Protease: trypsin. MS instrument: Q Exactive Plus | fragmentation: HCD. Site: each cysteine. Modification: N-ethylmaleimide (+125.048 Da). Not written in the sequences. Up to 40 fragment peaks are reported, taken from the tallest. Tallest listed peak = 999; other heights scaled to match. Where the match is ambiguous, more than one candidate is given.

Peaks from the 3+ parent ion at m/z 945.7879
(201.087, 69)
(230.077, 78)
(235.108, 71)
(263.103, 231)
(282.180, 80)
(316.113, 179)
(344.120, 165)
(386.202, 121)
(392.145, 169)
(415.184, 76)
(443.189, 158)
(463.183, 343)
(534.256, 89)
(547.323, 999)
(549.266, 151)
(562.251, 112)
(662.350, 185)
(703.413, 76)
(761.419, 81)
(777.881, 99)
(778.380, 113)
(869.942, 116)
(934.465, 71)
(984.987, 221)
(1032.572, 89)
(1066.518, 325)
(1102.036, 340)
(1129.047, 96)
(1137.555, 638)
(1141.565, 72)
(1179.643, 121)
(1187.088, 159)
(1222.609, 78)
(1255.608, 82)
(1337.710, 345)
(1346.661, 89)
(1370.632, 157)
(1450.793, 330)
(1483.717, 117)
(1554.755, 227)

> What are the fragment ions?
y3 at 386.202 | y4 at 549.266 | y5 at 662.350 | y6 at 761.419 | y10 at 1255.608 | y11 at 1370.632 | y12 at 1483.717 | y13 at 1554.755 | y13(2+) at 777.881 | y15(2+) at 869.942 | y16(2+) at 934.465 | y17(2+) at 984.987 | y18(2+) at 1066.518 | y19(2+) at 1102.036 | y20(2+) at 1137.555 | y21(2+) at 1187.088 | y22(2+) at 1222.609 | b2 at 263.103 | b3 at 392.145 | b4 at 463.183 | b5 at 562.251 | y20-NH3(2+) at 1129.047 | a2 at 235.108 | a5 at 534.256 | internal-EA at 201.087 | internal-DEA at 316.113 | internal-DEAV at 415.184 | y13(2+)+i at 778.380

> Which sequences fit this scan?
FDEAVAAYTEAIALDDQNHVLYSNR(+10.01)
Assignment confidence: near certain
Other contenders: -

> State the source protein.
Stress-induced-phosphoprotein 1 (Stip1, Q9VPN5), residues 20 to 44.

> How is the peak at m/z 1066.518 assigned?
m/z 1066.518 is labelled y18(2+), which refers to the last 18 residues (YTEAIALDDQNHVLYSNR), charge 2+.